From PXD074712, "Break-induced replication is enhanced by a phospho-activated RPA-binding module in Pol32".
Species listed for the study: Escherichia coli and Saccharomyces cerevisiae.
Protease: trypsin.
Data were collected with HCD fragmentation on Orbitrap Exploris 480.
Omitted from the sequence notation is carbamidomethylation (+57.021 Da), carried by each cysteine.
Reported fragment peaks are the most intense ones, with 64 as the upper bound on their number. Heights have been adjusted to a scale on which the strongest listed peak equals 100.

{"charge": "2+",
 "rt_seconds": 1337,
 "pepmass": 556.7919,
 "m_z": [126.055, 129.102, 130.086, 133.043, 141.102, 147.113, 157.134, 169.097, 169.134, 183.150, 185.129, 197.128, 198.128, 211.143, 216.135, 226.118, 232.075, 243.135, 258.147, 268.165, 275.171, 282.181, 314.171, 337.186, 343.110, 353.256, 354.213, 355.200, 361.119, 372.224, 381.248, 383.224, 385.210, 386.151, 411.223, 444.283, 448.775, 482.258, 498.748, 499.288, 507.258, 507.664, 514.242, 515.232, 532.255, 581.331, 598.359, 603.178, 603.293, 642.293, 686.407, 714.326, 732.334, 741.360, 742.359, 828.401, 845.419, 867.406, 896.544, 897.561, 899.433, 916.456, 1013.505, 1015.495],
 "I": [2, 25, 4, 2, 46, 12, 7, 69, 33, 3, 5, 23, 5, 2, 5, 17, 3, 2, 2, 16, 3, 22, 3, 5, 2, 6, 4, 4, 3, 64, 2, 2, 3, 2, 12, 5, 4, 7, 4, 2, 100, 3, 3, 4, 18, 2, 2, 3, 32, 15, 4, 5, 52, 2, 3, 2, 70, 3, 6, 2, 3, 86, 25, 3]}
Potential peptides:
1) VPALEACPQK (0.99)
Modified residues: only the fixed ones
Formula: C48H81N13O15S
Precursor mass error: -0.3 ppm
Share of listed intensity explained: 93%
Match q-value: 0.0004
Source protein: Small ribosomal subunit protein uS12 (rpsL, P0A7S5)
Location: 21-30
Organism: Escherichia coli
Matched peaks: 129.102 [y1-H2O] | 130.086 [y1-NH3] | 133.043 [C(cam) immonium] | 141.102 [internal PA-CO] | 147.113 [y1] | 157.134 [internal AL-CO] | 169.097 [internal PA] | 169.134 [a2] | 185.129 [internal AL] | 197.128 [b2] | 226.118 [internal PQ] | 232.075 [internal AC] | 243.135 [internal LE] | 258.147 [y2-NH3] | 268.165 [b3] | 275.171 [y2] | 282.181 [internal PAL] | 314.171 [internal ALE] | 353.256 [a4] | 354.213 [y3-H2O] | 355.200 [y3-NH3] | 361.119 [internal EAC] | 372.224 [y3] | 381.248 [b4] | 385.210 [internal ALEA] | 386.151 [internal CPQ] | 411.223 [internal PALE] | 482.258 [internal PALEA] | 498.748 [y9-NH3(2+)] | 507.258 [y9(2+)] | 514.242 [y4-H2O] | 515.232 [y4-NH3] | 532.255 [y4] | 581.331 [b6] | 603.293 [y5] | 642.293 [internal PALEAC] | 714.326 [y6-H2O] | 732.334 [y6] | 741.360 [b7] | 845.419 [y7] | 899.433 [y8-NH3] | 916.456 [y8] | 1013.505 [y9]